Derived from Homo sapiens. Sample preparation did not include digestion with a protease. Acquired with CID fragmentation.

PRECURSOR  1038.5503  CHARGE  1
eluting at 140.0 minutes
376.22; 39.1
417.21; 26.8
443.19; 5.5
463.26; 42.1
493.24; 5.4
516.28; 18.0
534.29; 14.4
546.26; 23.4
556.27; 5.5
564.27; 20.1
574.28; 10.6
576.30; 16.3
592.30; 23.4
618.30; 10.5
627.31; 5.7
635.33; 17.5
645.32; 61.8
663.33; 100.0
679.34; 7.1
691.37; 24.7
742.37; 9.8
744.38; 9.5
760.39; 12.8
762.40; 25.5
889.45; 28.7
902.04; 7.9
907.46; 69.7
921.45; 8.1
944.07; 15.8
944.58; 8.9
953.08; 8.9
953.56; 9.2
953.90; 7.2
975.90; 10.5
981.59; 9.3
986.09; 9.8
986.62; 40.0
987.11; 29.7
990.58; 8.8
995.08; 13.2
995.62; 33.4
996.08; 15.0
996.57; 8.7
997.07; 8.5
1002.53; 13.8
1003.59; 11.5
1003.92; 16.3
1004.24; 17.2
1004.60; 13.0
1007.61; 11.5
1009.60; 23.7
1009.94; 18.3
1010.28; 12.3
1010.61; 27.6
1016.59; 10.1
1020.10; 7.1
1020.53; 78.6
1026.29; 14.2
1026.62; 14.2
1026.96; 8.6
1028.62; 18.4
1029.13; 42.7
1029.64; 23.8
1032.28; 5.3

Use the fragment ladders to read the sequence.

With m/z 1038.5503 and charge 1+, the precursor has a neutral mass of 1037.543 Da.

y series, C-terminal residue first, counted from water plus a proton (19.018):
y? 376.22: +357.20 = a gap, left open
y? 463.26: +87.04 = S
y? 592.30: +129.04 = E
y? 691.37: +99.07 = V
y? 762.40: +71.03 = A
Interval from the last y ion to the full peptide (MH+): 276.15 = possibly L/I + Y (order not shown)

b ladder (N-terminus first), start = proton (1.007):
b? 576.30: +575.29 = a gap, left open
b? 663.33: +87.03 = S
b? 760.39: +97.06 = P
b? 907.46: +147.07 = F
From the last b ion up to MH+ less water: 113.08 = L/I

The steps fix (276.15 Da)AVESPFL, where a mass stands for residues that they leave open. Leu and Ile weigh the same, so both are written L.

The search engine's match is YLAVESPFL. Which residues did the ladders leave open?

276.15: YL, 276.147 by calculation
Calculated mass 1037.543 Da; observed 1037.543 Da.

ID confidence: confident
Assignments: 376.22 y3, 463.26 y4, 592.30 y5, 691.37 y6, 762.40 y7, 576.30 b5, 663.33 b6, 760.39 b7, 907.46 b8, 574.28 y5-H2O, 744.38 y7-H2O, 645.32 b6-H2O, 742.37 b7-H2O, 889.45 b8-H2O, 1020.53 precursor-H2O